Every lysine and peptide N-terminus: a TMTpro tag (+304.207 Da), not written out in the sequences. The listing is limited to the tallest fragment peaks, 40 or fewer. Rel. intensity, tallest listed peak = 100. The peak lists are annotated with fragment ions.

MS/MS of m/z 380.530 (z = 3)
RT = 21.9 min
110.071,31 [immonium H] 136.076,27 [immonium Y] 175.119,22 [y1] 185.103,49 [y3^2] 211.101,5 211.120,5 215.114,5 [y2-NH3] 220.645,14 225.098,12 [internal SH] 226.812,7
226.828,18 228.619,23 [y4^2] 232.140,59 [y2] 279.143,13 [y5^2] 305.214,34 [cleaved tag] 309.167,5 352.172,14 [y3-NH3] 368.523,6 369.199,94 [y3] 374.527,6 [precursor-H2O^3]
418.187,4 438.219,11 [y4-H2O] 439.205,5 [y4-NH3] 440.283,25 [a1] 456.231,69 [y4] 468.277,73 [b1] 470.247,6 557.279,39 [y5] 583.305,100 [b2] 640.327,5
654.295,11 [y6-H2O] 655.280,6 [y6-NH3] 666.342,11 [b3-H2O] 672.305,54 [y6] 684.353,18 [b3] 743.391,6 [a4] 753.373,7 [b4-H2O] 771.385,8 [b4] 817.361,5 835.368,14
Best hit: YDTSHGR
Reliability: confident
Modified residues: only the fixed ones
Monoisotopic mass: 1138.5692 Da

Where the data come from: Enzymatic digestion was performed using trypsin. The spectra were recorded on Orbitrap Fusion Lumos.